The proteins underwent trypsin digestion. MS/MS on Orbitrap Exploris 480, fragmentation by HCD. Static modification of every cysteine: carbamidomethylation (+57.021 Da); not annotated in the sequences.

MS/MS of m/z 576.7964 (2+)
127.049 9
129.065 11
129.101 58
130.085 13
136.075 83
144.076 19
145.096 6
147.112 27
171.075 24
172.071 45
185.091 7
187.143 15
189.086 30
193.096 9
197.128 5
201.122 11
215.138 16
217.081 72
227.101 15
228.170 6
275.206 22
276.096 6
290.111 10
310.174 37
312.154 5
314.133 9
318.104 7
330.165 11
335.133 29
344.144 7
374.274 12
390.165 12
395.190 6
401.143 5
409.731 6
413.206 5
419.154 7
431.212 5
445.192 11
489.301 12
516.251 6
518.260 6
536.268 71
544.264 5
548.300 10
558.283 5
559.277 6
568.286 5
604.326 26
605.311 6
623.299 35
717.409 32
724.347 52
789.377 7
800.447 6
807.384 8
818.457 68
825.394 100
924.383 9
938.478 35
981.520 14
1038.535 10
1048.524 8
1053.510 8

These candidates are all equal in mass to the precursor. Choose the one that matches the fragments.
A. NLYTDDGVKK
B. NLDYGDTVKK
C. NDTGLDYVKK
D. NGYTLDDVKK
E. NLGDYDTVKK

Answer: D
The counts of b and y ions that match are 4 for A, 4 for B, 4 for C, 12 for D and 4 for E.

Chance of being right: 99%
Peak identities: 129.10 -> y1-H2O, 130.09 -> y1-NH3, 136.08 -> immonium Y, 144.08 -> a2, 147.11 -> y1, 172.07 -> b2, 275.21 -> y2, 318.10 -> b3-NH3, 335.13 -> b3, 344.14 -> int. LDD, 374.27 -> y3, 409.73 -> y7²⁺, 419.15 -> b4-NH3, 445.19 -> int. TLDD, 489.30 -> y4, 568.29 -> precursor-NH3²⁺, 604.33 -> y5, 717.41 -> y6, 800.45 -> y7-H2O, 818.46 -> y7, 981.52 -> y8, 1038.54 -> y9
Probably co-isolated: TDITTSPEYK [z=2] - 217.08 -> b2, 310.17 -> y2, 330.17 -> b3, 431.21 -> b4, 536.27 -> y4, 623.30 -> y5, 724.35 -> y6, 825.39 -> y7, 938.48 -> y8, 1053.51 -> y9